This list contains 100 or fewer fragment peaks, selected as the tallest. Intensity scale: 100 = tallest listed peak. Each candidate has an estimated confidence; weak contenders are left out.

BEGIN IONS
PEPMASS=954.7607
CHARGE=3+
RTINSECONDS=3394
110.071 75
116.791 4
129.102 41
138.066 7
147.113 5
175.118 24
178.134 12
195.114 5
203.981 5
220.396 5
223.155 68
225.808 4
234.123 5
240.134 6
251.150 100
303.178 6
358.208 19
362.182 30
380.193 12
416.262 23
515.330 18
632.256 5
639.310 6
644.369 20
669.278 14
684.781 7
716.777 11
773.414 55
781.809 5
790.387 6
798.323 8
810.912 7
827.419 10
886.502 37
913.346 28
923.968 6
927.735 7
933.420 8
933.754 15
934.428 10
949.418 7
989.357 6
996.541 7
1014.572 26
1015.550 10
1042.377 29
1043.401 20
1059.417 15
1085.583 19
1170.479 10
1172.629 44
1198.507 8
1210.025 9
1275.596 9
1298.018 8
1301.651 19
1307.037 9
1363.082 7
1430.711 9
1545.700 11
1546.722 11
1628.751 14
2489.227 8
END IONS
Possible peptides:
* HLESSDEDEKM(+15.99)DEESAQIEEVLQR [almost certain, 99%]
Molecular formula: C115H184N32O51S; Calculated monoisotopic mass: 2861.2509 Da; Error: +3.3 ppm; Cleavages seen: 21 of 23; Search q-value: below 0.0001; Protein match: Utrophin (UTRN, P46939); Residues: 1792-1815
Peaks accounted for: y1 = 175.12, y2 = 303.18, y3 = 416.26, y4 = 515.33, y5 = 644.37, y6 = 773.41, y7 = 886.50, y8 = 1014.57, y9 = 1085.58, y10 = 1172.63, y11 = 1301.65, y12 = 1430.71, y20++ = 1198.51, y23++ = 1363.08, b2 = 251.15, b3 = 380.19, b6 = 669.28, b7 = 798.32, b8 = 913.35, b9 = 1042.38, b10 = 1170.48, b12++ = 716.78, y8-H2O = 996.54, b3-H2O = 362.18, a2 = 223.16, parent-CH4SO+++ = 933.42, imm H = 110.07, parent-CH4SO+++ M+1 = 933.75

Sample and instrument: The material is from Homo sapiens. Conditions of this sample: strain: VCaP; material: prostate cancer cell line. The enzyme used for digestion was trypsin. MS2 spectra: HCD, acquired on Q Exactive Plus.